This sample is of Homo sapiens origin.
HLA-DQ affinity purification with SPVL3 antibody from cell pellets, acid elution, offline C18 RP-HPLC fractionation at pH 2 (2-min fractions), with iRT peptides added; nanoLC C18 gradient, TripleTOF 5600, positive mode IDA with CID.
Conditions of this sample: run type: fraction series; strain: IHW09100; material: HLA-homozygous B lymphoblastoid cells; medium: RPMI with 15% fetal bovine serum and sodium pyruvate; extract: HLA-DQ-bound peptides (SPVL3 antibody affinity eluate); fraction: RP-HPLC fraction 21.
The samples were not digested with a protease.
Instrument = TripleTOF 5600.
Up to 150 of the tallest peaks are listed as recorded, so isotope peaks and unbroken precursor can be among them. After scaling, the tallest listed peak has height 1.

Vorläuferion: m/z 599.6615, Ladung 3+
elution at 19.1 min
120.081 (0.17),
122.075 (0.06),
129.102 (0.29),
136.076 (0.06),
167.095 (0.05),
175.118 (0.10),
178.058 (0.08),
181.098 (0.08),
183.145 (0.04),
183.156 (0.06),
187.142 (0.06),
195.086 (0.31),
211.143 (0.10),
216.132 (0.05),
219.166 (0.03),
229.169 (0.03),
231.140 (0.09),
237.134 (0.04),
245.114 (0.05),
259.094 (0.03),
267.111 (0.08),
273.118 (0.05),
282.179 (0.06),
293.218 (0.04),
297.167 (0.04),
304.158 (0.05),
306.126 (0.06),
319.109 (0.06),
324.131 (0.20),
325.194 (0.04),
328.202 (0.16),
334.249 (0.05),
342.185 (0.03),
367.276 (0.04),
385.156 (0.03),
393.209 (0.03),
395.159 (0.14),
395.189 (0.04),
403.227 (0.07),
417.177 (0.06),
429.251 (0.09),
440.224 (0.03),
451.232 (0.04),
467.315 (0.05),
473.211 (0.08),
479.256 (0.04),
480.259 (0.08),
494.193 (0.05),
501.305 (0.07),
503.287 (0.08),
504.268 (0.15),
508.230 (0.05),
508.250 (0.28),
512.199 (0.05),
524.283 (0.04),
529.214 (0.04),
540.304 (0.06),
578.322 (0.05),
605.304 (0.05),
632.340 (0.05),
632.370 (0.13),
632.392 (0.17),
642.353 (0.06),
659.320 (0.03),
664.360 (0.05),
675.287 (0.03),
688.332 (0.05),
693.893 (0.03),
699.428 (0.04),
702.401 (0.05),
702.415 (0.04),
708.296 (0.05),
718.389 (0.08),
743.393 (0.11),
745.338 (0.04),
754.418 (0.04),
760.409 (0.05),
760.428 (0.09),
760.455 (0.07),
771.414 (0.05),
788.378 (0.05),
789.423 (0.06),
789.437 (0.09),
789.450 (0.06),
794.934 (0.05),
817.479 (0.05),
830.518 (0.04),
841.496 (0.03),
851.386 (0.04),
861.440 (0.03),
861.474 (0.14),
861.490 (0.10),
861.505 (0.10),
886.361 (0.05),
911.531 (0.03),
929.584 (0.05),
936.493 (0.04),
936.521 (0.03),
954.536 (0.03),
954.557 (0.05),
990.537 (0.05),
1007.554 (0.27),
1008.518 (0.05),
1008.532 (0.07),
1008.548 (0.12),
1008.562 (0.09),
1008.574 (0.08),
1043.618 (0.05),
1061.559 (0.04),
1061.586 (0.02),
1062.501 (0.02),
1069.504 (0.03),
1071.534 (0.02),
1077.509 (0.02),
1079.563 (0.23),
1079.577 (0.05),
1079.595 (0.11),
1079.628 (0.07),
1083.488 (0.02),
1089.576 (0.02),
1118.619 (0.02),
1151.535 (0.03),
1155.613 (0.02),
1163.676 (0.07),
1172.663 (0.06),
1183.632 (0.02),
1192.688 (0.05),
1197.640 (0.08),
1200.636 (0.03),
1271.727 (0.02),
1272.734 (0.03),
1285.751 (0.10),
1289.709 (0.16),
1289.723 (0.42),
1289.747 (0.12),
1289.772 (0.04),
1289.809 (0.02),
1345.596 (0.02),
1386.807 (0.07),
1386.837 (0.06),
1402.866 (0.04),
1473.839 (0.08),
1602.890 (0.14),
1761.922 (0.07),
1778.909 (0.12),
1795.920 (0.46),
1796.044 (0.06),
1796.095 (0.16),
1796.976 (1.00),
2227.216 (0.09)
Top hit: GHEALPLAFTQKTIDR
ID confidence: secure, 99%
Could also be: none in contention
Mods: none
Elemental formula: C80H129N23O24
Calculated monoisotopic mass: 1795.9581 Da
Precursor mass error: +2.6 ppm
Intensity explained: 39%
Bonds covered: 14 of 15
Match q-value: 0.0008
Residues the ladder does not order: G1-H2
Ion assignments: 120.081 [immonium F] | 167.095 [a2] | 175.118 [y1] | 195.086 [b2] | 273.118 [y2-NH3] | 282.179 [internal ALP] | 306.126 [b3-H2O] | 324.131 [b3] | 395.159 [b4] | 403.227 [y3] | 429.251 [internal PLAF] | 451.232 [internal HEAL] | 480.259 [a5] | 504.268 [y4] | 508.250 [b5] | 540.304 [y9^2] | 605.304 [b6] | 632.370 [y5] | 718.389 [b7] | 743.393 [y6-NH3] | 754.418 [b14^2] | 760.428 [y6] | 771.414 [b8-H2O] | 789.423 [b8] | 861.474 [y7] | 936.493 [b9] | 990.537 [y8-H2O] | 1008.532 [y8] | 1061.559 [y9-H2O] | 1079.577 [y9] | 1192.688 [y10] | 1271.727 [y11-H2O] | 1272.734 [y11-H2O+i] | 1289.723 [y11] | 1473.839 [y13] | 1602.890 [y14] | 1796.976 [p]